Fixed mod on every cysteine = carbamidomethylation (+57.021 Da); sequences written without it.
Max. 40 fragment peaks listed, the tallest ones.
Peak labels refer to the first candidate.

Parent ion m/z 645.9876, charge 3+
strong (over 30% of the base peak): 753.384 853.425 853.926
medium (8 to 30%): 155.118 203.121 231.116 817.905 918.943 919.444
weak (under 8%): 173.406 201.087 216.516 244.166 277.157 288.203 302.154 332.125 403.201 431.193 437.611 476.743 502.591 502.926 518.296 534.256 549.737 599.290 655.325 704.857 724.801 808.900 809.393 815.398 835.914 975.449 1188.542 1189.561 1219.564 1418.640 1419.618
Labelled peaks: 288.203 is y2 +LR, 518.296 is y4 +TE, 476.743 is y7 2+ +RYD, 534.256 is y8 2+ +D, 655.325 is y10 2+ +IE, 704.857 is y11 2+ +V, 753.384 is y12 2+ +P, 817.905 is y13 2+ +Q[Deamidated], 853.425 is y14 2+ +A, 918.943 is y15 2+ +M, 231.116 is b2 +VM, 302.154 is b3 +A, 431.193 is b4 +Q[Deamidated], 1418.640 is b12, 808.900 is y13-H2O 2+, 809.393 is y13-NH3 2+, 203.121 is a2, 403.201 is a4, 201.087 is internal AQ[Deamidated], 332.125 is internal MAQ[Deamidated], 853.926 is y14 2+ 13C, 919.444 is y15 2+ 13C
Potential peptides:
#1 VMAQ[Deamidated]PVIEDRYDTELR (99%)
Molecular formula: C83H134N22O29S | Mass error: +0.1 ppm | Explained intensity: 89% | Backbone bonds with an ion: 10 of 15 | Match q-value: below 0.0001 | Protein's organism: Ferrimicrobium acidiphilum | Stretches of unproven order: I7-E8, R10-D12, T13-E14, L15-R16

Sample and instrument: The sample was sourced from Ferrimicrobium acidiphilum DSM 19497. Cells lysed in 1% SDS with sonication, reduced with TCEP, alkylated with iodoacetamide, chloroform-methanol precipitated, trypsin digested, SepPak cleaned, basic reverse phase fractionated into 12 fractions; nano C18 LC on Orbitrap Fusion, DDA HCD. Sample details: strain: DSM 19497; material: cells. Peptides were generated by digestion with trypsin. Tandem mass spectra were obtained on Orbitrap Fusion by means of HCD fragmentation.